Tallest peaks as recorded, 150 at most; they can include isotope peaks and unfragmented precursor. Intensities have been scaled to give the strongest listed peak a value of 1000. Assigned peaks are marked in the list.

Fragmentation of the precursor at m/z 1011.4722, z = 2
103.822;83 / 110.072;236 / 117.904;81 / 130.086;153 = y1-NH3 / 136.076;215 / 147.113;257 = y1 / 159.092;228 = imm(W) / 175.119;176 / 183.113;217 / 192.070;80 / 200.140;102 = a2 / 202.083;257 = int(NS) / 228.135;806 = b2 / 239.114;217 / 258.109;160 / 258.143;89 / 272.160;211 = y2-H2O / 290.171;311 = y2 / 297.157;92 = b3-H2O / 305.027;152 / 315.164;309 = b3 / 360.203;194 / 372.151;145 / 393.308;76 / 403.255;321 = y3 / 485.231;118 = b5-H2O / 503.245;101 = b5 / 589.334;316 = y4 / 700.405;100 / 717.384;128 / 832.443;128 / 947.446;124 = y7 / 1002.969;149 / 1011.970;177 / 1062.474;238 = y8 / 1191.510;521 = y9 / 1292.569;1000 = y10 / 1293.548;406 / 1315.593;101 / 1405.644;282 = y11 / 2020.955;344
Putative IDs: {"LNSSTNLTEDDDQWLE[Methyl]K": "very likely"}
Modified residues: methylation on E16
Molecular formula: C85H132N22O35
Share of listed intensity explained: 61%
Cleavages seen: 12 of 16
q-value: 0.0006
From protein: Cysteine--tRNA ligase (cysS, Q06752)
Protein's organism: Bacillus subtilis
Neutral mass: 2020.930 Da

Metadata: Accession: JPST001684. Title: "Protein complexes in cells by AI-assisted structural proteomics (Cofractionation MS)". Material from Bacillus subtilis subsp. subtilis str. 168 was analysed. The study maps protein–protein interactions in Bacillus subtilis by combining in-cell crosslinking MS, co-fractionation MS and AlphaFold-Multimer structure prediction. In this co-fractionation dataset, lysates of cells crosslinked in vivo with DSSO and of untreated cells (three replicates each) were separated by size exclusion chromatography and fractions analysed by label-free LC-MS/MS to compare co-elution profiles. Conditions of this sample: strain: 168. Proteins were cut into peptides with trypsin. MS/MS acquired on Q Exactive.